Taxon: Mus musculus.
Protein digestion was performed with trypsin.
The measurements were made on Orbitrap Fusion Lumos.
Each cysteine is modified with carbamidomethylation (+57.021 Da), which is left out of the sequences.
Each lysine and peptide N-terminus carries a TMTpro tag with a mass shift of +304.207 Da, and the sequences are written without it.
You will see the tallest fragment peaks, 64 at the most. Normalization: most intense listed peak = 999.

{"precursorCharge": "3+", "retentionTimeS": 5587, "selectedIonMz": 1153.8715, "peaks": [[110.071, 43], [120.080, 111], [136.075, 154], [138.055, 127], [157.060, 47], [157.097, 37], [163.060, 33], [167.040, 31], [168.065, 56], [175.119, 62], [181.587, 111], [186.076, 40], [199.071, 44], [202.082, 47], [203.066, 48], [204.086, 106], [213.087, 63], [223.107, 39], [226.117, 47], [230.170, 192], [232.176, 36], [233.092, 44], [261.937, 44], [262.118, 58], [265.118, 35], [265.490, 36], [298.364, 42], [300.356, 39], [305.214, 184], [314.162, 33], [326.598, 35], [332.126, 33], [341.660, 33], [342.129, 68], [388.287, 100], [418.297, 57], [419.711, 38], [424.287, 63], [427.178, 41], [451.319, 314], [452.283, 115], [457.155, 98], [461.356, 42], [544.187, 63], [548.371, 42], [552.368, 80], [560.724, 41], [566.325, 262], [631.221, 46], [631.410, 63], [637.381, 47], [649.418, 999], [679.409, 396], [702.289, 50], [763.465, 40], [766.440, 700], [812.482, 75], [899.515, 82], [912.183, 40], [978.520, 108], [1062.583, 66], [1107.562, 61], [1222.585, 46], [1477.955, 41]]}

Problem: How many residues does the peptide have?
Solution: Number of residues: 25.

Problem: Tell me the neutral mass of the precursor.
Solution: 3458.593 Da, from (m/z − 1.00728) × 3.

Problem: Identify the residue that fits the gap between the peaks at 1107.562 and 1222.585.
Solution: Between the peaks lies a gap of 115.023, matching aspartate (D), for which the residue mass is 115.027.

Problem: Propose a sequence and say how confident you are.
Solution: FNISPDEDSSSYSSNSDFNYSYPTK (0.99)

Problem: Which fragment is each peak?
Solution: 120.080 [F immonium]; 136.075 [Y immonium]; 202.082 [internal SN]; 203.066 [internal DS]; 213.087 [internal PD]; 262.118 [internal FN]; 305.214 [tag ion]; 342.129 [internal PDE]; 424.287 [a1]; 451.319 [y1]; 452.283 [b1]; 457.155 [internal PDED]; 544.187 [internal PDEDS]; 552.368 [y2]; 566.325 [b2]; 631.221 [internal PDEDSS]; 631.410 [y3-H2O]; 649.418 [y3]; 679.409 [b3]; 766.440 [b4]; 812.482 [y4]; 899.515 [y5]; 978.520 [b6]; 1062.583 [y6]; 1107.562 [b7]; 1222.585 [b8]

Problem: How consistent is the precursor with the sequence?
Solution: The m/z should be 1153.8714 in theory, so the error is +0.1 ppm.

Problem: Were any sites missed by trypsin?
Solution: Zero missed sites.

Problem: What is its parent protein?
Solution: Sodium-coupled neutral amino acid symporter 2 (Slc38a2, Q8CFE6), residues 9 to 33.